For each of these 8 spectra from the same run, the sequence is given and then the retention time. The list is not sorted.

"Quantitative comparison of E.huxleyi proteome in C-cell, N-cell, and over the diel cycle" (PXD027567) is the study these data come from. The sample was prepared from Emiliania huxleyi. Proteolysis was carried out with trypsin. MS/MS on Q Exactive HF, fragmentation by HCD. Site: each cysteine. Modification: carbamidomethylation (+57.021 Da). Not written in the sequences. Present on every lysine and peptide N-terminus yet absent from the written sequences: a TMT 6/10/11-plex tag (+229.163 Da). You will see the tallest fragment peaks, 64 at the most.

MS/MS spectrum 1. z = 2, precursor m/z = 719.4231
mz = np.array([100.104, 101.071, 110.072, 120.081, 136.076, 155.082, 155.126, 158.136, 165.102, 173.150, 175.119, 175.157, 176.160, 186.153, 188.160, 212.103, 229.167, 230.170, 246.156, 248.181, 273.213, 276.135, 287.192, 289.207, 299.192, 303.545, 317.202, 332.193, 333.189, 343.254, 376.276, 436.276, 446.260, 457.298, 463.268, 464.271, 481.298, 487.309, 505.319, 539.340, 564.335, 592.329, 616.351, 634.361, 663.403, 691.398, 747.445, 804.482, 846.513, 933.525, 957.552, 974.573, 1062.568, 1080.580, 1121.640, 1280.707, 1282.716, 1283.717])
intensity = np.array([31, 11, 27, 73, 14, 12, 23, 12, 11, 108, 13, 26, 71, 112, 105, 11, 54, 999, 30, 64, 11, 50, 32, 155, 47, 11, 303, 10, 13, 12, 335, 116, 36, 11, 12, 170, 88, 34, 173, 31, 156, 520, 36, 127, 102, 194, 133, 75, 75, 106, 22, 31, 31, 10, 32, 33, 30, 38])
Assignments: 376.28 y1+, 505.32 y2+, 634.36 y3+, 747.45 y4+, 846.51 y5+, 974.57 y6+, 1121.64 y7+, 317.20 b1+, 464.27 b2+, 592.33 b3+, 691.40 b4+, 804.48 b5+, 933.53 b6+, 1062.57 b7+, 487.31 y2-H2O+, 616.35 y3-H2O+, 957.55 y6-NH3+, 446.26 b2-H2O+, 289.21 a1+, 436.28 a2+, 564.34 a3+, 663.40 a4+, 276.14 internal FQ, 101.07 immonium Q, 120.08 immonium F, 230.17 cleaved tag
Proposed sequence: SFQVLEEK
Confidence: 99%
Other possibilities: n/a
RT: 132.4 min

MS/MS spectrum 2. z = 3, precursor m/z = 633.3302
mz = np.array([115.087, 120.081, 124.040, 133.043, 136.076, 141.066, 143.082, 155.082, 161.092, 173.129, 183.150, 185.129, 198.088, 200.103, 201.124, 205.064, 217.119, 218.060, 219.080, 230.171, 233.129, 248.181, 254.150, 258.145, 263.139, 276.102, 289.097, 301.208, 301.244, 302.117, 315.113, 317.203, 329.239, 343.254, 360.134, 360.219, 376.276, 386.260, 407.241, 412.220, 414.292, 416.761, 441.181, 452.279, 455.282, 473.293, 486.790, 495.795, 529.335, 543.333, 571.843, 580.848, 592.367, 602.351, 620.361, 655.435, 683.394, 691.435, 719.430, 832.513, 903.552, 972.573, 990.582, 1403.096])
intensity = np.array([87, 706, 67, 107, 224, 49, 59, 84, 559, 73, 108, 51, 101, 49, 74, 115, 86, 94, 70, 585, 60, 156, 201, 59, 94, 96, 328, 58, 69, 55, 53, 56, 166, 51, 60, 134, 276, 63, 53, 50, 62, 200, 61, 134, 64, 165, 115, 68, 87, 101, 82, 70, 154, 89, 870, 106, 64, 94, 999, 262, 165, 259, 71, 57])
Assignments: 161.09 y2+, 329.24 b1+, 386.26 b2+, 473.29 b3+, 620.36 b4+, 719.43 b5+, 832.51 b6+, 903.55 b7+, 990.58 b8+, 143.08 y2-H2O+, 455.28 b3-H2O+, 602.35 b4-H2O+, 972.57 b8-H2O+, 301.24 a1+, 592.37 a4+, 691.44 a5+, 173.13 internal SL-CO, 185.13 internal LA, 200.10 internal GAA, 201.12 internal SL, 205.06 internal GM(ox), 218.06 internal CG, 219.08 internal M(ox)A, 258.15 internal SLG, 276.10 internal GM(ox)A, 289.10 internal ACG, 360.13 internal AACG, 120.08 immonium F, 133.04 immonium C(cam), 230.17 cleaved tag
Proposed sequence: VGSFVLASLGM(ox)AACGAAA
Confidence: 99%
Other possibilities: n/a
RT: 229.7 min

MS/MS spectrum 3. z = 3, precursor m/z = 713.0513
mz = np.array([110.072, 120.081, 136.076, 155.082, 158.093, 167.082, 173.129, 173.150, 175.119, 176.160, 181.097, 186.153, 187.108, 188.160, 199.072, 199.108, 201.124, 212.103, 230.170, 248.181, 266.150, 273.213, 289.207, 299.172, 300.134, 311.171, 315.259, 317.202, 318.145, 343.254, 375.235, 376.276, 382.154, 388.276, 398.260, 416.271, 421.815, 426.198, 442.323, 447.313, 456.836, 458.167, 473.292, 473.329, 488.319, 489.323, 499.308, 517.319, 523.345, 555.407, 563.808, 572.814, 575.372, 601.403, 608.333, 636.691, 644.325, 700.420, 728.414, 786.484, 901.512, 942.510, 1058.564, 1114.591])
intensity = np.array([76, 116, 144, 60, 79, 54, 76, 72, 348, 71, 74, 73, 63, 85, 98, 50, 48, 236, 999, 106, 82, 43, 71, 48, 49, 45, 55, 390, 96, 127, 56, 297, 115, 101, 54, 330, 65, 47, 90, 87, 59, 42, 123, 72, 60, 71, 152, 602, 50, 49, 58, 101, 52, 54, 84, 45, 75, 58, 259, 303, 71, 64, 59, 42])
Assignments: 175.12 y1+, 375.24 y3+, 488.32 y4+, 601.40 y5+, 786.48 y8+, 901.51 y9+, 317.20 b1+, 416.27 b2+, 517.32 b3+, 728.41 b5+, 942.51 b7+, 158.09 y1-NH3+, 398.26 b2-H2O+, 499.31 b3-H2O+, 289.21 a1+, 388.28 a2+, 489.32 a3+, 700.42 a5+, 173.13 internal VT-CO, 181.10 internal TP-H2O, 199.11 internal TP, 201.12 internal VT, 212.10 internal PN, 299.17 internal GGAL, 311.17 internal PNV, 426.20 internal PNVD, 120.08 immonium F, 230.17 cleaved tag
Proposed sequence: SVTPNVDM(ox)FDGGALLTVR
Confidence: 90%
Other possibilities: n/a
RT: 161.1 min

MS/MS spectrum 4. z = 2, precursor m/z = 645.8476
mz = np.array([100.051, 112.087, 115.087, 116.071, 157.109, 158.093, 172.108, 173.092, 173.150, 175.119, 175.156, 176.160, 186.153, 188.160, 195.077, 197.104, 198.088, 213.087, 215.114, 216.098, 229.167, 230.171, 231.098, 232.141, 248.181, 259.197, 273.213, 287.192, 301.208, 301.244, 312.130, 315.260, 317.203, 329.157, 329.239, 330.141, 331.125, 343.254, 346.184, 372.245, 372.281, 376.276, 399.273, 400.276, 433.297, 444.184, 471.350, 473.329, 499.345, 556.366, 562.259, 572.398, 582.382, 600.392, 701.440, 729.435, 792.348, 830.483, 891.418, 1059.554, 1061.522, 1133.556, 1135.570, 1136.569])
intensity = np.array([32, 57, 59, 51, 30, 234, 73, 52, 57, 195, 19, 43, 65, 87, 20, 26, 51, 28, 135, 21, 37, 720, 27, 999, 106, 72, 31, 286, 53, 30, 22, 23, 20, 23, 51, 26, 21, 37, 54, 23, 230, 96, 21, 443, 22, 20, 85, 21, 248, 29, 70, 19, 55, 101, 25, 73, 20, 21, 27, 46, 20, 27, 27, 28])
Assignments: 175.12 y1+, 232.14 y2+, 562.26 y5+, 792.35 y7+, 891.42 y8+, 287.19 b1+, 400.28 b2+, 499.35 b3+, 600.39 b4+, 729.44 b5+, 830.48 b6+, 1059.55 b8+, 157.11 y1-H2O+, 158.09 y1-NH3+, 215.11 y2-NH3+, 329.16 y3-H2O+, 330.14 y3-NH3+, 444.18 y4-NH3+, 582.38 b4-H2O+, 259.20 a1+, 372.28 a2+, 471.35 a3+, 572.40 a4+, 701.44 a5+, 198.09 internal TN-H2O, 213.09 internal TE-H2O, 216.10 internal TN, 231.10 internal TE, 331.13 internal TNN(deam), 112.09 immonium R-NH3, 230.17 cleaved tag
Proposed sequence: GLVTETNN(deam)GR
Confidence: 98%
Other possibilities: n/a
RT: 33.9 min

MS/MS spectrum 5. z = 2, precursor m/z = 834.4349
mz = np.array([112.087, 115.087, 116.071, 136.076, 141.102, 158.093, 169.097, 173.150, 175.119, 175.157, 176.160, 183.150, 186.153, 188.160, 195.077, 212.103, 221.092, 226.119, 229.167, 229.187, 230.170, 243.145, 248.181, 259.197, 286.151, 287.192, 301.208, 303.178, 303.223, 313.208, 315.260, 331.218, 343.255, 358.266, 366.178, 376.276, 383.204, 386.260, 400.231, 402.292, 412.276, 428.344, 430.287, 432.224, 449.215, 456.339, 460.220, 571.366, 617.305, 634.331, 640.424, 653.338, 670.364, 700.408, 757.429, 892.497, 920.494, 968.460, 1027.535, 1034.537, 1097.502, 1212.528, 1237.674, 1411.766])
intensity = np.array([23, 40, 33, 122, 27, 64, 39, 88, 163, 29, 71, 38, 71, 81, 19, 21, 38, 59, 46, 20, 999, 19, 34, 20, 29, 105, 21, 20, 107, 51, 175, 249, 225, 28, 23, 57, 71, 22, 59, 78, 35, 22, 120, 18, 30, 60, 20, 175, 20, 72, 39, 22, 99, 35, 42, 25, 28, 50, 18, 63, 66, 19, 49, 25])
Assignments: 175.12 y1+, 303.18 y3+, 634.33 y6+, 968.46 y9+, 1097.50 y10+, 1212.53 y11+, 343.26 b1+, 456.34 b2+, 571.37 b3+, 700.41 b4+, 757.43 b5+, 920.49 b6+, 1034.54 b7+, 158.09 y1-NH3+, 286.15 y3-NH3+, 449.22 y4-NH3+, 617.31 y6-NH3+, 366.18 y7-NH3++, 315.26 a1+, 428.34 a2+, 892.50 a6+, 460.22 internal PAYGA, 112.09 immonium R-NH3, 136.08 immonium Y, 230.17 cleaved tag
Proposed sequence: LIDEGYNPAYGAR
Confidence: 99%
Other possibilities: n/a
RT: 121.7 min

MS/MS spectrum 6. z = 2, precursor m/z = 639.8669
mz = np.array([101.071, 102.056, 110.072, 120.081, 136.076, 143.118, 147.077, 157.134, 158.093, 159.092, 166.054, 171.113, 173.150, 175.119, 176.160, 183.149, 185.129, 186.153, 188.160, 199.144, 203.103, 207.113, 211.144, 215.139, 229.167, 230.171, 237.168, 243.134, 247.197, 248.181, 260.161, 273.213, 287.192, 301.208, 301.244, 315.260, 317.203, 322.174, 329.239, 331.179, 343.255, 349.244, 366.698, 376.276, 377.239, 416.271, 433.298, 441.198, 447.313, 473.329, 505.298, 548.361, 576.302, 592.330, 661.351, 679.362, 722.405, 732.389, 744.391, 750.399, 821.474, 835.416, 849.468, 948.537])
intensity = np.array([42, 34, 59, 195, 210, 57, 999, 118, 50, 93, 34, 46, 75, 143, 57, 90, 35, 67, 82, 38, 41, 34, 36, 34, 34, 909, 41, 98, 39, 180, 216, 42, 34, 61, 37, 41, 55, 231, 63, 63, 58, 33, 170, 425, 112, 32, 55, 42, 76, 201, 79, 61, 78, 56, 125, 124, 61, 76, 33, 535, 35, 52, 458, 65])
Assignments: 147.08 y1+, 260.16 y2+, 377.24 b1+, 505.30 b2+, 592.33 b3+, 679.36 b4+, 750.40 b5+, 849.47 b6+, 948.54 b7+, 243.13 y2-NH3+, 661.35 b4-H2O+, 732.39 b5-H2O+, 349.24 a1+, 722.41 a5+, 821.47 a6+, 143.12 internal AV-CO, 157.13 internal AL-CO, 171.11 internal AV, 185.13 internal AL, 199.14 internal VV, 101.07 immonium Q, 120.08 immonium F, 230.17 cleaved tag
Proposed sequence: FQSSAVVALQ
Confidence: 99%
Other possibilities: n/a
RT: 156.9 min

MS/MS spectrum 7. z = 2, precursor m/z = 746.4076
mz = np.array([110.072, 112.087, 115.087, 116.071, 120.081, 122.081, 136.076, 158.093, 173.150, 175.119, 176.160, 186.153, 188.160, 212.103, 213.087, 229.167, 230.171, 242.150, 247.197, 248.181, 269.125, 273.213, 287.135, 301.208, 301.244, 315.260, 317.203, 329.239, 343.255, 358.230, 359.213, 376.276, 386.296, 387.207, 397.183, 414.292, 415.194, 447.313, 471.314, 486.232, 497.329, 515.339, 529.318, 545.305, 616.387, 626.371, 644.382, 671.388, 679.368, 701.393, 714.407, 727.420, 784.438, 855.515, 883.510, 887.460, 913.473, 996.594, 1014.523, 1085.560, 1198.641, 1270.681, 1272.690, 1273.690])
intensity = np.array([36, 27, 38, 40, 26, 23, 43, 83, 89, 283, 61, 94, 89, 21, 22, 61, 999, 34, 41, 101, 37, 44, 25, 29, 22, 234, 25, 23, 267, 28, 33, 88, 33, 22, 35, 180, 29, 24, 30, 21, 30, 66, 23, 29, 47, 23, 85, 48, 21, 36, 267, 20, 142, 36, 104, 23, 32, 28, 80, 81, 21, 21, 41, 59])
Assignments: 175.12 y1+, 545.31 y4+, 701.39 y6+, 343.26 b1+, 414.29 b2+, 515.34 b3+, 644.38 b4+, 158.09 y1-NH3+, 287.14 y2-NH3+, 415.19 y3-NH3+, 913.47 y8-CH4SO+, 1014.52 y9-CH4SO+, 1085.56 y10-CH4SO+, 497.33 b3-H2O+, 626.37 b4-H2O+, 727.42 b5-CH4SO+, 784.44 b6-CH4SO+, 883.51 b7-CH4SO+, 996.59 b8-CH4SO+, 315.26 a1+, 386.30 a2+, 616.39 a4+, 714.41 precursor-CH4SO++, 112.09 immonium R-NH3, 230.17 cleaved tag
Proposed sequence: LATEM(ox)GVLQER
Confidence: 95%
Other possibilities: n/a
RT: 89.6 min

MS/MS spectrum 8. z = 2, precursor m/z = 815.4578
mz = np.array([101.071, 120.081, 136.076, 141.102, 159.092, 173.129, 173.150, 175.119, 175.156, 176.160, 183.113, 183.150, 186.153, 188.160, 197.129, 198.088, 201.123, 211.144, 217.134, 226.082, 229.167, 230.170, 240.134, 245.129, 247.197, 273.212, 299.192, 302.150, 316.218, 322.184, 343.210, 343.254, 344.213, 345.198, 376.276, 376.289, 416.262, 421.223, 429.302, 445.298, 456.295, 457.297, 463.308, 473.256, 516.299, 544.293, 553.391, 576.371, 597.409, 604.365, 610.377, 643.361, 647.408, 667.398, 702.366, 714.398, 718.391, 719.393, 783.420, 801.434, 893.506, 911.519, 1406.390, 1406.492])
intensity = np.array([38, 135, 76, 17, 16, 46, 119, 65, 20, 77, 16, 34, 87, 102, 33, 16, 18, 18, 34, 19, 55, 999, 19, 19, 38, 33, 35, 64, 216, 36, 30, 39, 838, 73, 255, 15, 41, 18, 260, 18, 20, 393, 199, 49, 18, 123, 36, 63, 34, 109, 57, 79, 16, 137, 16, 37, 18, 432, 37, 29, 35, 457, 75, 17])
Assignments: 376.28 y1+, 463.31 y2+, 610.38 y3+, 667.40 y4+, 911.52 y6+, 344.21 b1+, 457.30 b2+, 604.37 b3+, 719.39 b4+, 445.30 y2-H2O+, 893.51 y6-H2O+, 702.37 b4-NH3+, 316.22 a1+, 429.30 a2+, 576.37 a3+, 217.13 internal PF-CO, 245.13 internal PF, 302.15 internal PFG, 120.08 immonium F, 230.17 cleaved tag
Proposed sequence: NLFDPFGFSK
Confidence: 99%
Other possibilities: n/a
RT: 217.5 min